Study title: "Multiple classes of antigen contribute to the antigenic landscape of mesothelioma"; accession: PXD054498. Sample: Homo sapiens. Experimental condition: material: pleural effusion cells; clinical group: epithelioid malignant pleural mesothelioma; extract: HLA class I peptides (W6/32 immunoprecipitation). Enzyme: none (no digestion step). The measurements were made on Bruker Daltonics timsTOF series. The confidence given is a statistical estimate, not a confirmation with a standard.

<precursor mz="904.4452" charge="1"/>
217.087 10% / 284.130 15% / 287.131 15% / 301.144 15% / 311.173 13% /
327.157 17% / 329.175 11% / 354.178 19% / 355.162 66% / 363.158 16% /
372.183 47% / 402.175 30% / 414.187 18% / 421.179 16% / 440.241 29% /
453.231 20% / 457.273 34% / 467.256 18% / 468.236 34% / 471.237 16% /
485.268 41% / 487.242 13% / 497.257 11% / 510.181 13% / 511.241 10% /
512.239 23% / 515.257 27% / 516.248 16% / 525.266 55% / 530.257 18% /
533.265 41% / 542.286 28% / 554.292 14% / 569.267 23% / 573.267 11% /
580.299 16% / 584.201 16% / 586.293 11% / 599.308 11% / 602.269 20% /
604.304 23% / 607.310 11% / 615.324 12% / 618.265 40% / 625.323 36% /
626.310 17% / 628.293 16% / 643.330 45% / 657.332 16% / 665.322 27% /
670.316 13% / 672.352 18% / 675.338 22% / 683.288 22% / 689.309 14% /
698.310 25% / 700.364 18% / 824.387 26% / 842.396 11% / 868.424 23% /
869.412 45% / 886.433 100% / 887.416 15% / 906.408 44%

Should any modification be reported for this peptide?
Modifications to report: none.

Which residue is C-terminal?
It is tryptophan (W).

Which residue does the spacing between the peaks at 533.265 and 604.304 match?
The peaks are 71.039 apart, matching alanine (A) with residue mass 71.037.

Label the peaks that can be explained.
886.433 (parent-H2O) | 355.162 (b4-NH3) | 525.266 (b6-NH3) | 372.183 (b4) | 643.330 (b7) | 533.265 (y5) | 485.268 (b5) | 625.323 (b7-H2O) | 457.273 (a5) | 468.236 (b5-NH3) | 402.175 (y4-H2O) | 542.286 (b6) | 515.257 (y5-H2O) | 604.304 (y6) | 675.338 (y7) | 354.178 (b4-H2O) | 672.352 (a8) | 467.256 (b5-H2O) | 700.364 (b8) | 626.310 (b7-NH3) | 363.158 (y3) | 657.332 (y7-H2O) | 887.416 (parent-NH3) | 301.144 (b3) | 329.175 (internal-LGTG) | 586.293 (y6-H2O)

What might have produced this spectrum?
#1 QTAALGTGW, 99%

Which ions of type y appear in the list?
y3, y5, y6 and y7.